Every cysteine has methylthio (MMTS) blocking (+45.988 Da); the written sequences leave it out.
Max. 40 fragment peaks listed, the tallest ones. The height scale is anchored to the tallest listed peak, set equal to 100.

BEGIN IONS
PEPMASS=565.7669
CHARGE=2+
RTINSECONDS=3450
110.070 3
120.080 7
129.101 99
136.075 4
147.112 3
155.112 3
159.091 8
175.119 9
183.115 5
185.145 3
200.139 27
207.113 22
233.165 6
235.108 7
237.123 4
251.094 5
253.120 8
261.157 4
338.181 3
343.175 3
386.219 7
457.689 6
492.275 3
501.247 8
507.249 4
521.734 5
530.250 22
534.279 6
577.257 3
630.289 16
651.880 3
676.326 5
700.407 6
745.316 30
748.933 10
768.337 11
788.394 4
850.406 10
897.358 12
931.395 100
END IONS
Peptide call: AKWDEYYR
Probability correct: 0.99
Elemental formula: C53H71N13O15 | Matched intensity: 50% | Cleavages seen: 7 of 7 | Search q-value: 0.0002 | From protein: F-BAR domain-containing protein (HPBE_LOCUS9834, A0A3P7ZEG5) | Organism: Heligmosomoides polygyrus | Measured neutral mass: 1129.519 Da | Stretches of unproven order: none
Assigned peaks:
136.075 → imm Y
159.091 → imm W
175.119 → y1
183.115 → b2-NH3
200.139 → b2
338.181 → y2
386.219 → b3
457.689 → y6-NH3++
501.247 → b4
521.734 → y7-NH3++
530.250 → y7++
630.289 → b5
745.316 → y5
931.395 → y6

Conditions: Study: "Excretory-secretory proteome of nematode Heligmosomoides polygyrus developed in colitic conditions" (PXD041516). Sample species: Heligmosomoides polygyrus bakeri. Recorded for this sample: material: excretory-secretory products; time: L4 stage (6 days post infection). Enzyme used for proteolysis: trypsin. Instrument used: LTQ Orbitrap Elite.